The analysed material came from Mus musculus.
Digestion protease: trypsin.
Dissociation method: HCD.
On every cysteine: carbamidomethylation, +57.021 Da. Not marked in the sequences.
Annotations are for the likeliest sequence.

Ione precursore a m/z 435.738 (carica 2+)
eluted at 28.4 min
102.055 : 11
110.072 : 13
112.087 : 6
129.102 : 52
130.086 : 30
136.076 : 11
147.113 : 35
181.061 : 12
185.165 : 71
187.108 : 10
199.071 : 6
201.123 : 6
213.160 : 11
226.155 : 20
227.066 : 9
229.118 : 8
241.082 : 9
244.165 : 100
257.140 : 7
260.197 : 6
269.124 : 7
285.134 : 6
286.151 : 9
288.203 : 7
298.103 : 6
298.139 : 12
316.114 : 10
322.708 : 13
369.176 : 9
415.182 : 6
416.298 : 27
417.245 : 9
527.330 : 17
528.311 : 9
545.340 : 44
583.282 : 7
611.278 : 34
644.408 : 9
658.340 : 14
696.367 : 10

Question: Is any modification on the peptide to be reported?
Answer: Yes, modified as follows: cyclisation to pyroglutamate on the N-terminus.

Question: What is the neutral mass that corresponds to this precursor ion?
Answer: Neutral mass: 869.461 Da; formula: (m/z − 1.00728) × 2.

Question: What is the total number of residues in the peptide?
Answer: 7 residues in total.

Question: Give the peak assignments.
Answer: y1+ +K = 147.11; y2+ +L = 260.20; y3+ +R = 416.30; y4+ +E = 545.34; y5+ +V = 644.41; y5++ = 322.71; b2+ +(-17.03)-QD = 227.07; b5+ +VER = 611.28; y1-H2O+ = 129.10; y1-NH3+ = 130.09; y4-H2O+ = 527.33; y4-NH3+ = 528.31; a2+ = 199.07; a3+ = 298.14; a5+ = 583.28; immonium E = 102.06; immonium R-NH3 = 112.09

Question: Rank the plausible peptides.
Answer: (-17.03)-QDVERLK (almost certain)

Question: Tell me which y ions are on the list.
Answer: y1, y2, y3, y4 and y5.